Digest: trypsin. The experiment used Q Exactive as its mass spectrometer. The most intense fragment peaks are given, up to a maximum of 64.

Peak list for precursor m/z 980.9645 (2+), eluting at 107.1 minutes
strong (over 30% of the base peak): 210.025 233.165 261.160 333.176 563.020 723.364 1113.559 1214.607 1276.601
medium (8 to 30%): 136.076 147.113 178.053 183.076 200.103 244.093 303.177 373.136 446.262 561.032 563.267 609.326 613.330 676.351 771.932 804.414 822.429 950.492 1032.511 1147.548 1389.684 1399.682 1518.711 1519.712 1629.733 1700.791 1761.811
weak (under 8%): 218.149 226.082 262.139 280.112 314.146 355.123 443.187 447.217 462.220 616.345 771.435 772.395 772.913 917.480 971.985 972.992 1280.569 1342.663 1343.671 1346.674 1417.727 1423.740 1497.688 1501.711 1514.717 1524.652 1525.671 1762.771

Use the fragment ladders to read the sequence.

Precursor (2+) at m/z 980.9645: neutral mass 1959.914 Da.

y-ion series, C-terminus onward, starting at 19.018 (water plus a proton):
y1 147.113: +128.095 = K
y2 262.139: +115.026 = D
y3 333.176: +71.037 = A
y4 446.262: +113.086 = L/I
y5 609.326: +163.064 = Y
y6 723.364: +114.038 = N
y7 822.429: +99.065 = V
y8 950.492: +128.063 = Q
y9 1113.559: +163.067 = Y
y10 1214.607: +101.048 = T
y11 1342.663: +128.056 = Q
y12 1399.682: +57.019 = G
y13 1514.717: +115.035 = D
y14 1629.733: +115.016 = D
MH+ - last y ion: 331.19 = a gap that this step does not resolve

Stepping through the b ions from the N-terminus, beginning from a proton (1.007):
b2 261.160: +260.153 = a gap that could be F + L/I
b4 447.217: +186.057 = a gap that could be A + D, or E + G

Across the two ladders, b 261.160 to the complement of y 1629.733: 71.04 = A

These steps get as far as [gap 260.153]ADDGQTYQVNYLADK, leaving the gaps open. L is written for L/I.

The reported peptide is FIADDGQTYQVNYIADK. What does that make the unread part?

260.153 Da is FI, whose residues add up to 260.152.
Its calculated mass is 1959.921 Da, and the precursor gives 1959.914.

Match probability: 0.99
Ion assignments: [(136.08, "imm(Y)"), (147.11, "y1"), (233.17, "a2"), (261.16, "b2"), (262.14, "y2"), (333.18, "y3"), (446.26, "y4"), (447.22, "b4"), (609.33, "y5"), (723.36, "y6"), (804.41, "y7-H2O"), (822.43, "y7"), (950.49, "y8"), (1113.56, "y9"), (1214.61, "y10"), (1342.66, "y11"), (1343.67, "y11 isotope"), (1399.68, "y12"), (1497.69, "b13-H2O"), (1514.72, "y13"), (1629.73, "y14"), (1700.79, "y15")]
Looks chimeric with: AQNEELEDDLQLTEDAK, 2+, precursor 980.95. Ions: b2 200.10, y2 218.15, b3 314.15, b4 443.19, y4 462.22, y5 563.27, y6 676.35, y10 1147.55, y13 1518.71